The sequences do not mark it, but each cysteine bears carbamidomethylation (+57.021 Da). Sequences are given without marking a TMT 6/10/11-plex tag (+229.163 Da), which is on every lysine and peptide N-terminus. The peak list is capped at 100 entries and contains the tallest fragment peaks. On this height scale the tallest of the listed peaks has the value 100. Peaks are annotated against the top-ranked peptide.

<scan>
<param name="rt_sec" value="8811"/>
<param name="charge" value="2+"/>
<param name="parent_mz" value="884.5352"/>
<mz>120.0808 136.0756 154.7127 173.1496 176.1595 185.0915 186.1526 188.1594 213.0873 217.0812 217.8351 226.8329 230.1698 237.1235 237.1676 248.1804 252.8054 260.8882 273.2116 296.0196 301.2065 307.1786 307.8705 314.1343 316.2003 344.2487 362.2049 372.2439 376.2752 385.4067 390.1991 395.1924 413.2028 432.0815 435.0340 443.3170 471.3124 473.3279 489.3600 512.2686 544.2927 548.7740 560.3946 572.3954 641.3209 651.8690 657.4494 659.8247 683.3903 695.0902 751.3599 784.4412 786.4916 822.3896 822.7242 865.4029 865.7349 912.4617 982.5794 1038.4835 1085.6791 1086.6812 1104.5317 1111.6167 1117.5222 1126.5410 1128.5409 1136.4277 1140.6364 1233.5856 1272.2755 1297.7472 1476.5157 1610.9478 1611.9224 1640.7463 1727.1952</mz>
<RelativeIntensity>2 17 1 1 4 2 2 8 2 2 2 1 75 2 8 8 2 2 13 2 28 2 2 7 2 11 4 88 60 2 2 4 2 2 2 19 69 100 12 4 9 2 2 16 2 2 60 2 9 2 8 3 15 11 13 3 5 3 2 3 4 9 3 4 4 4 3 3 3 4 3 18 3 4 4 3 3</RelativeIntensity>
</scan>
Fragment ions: 185.09 is int PD-CO, 213.09 is int PD, 217.08 is int DT, 230.17 is cleaved tag, 273.21 is a1, 301.21 is b1, 314.13 is int PDT, 344.25 is a2, 372.24 is b2, 376.28 is y1, 413.20 is int VPDT, 443.32 is a3, 471.31 is b3, 489.36 is y2, 512.27 is int PDTVV, 560.39 is y3, 657.45 is y4, 683.39 is b5, 784.44 is b6, 786.49 is y5, 982.58 is b8, 1085.68 is y8, 1111.62 is b9, 1297.75 is y10
Likeliest peptide: AAVPDTVVEPALK, 99%
Calculated mass: 1767.0548 Da; Precursor error: +0.6 ppm; Share of listed intensity explained: 62%; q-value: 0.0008; Residues the ladder does not order: P4-D5

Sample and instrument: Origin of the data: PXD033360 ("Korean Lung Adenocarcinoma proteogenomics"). Organism(s): Homo sapiens. Conditions of this sample: material: lung tissue; clinical group: never-smoker lung adenocarcinoma without EGFR or ALK alteration; extract: tryptic peptides, high-pH reversed-phase fraction, global proteome; fraction: 14. Proteins were cut into peptides with trypsin. Setup: Q Exactive, HCD.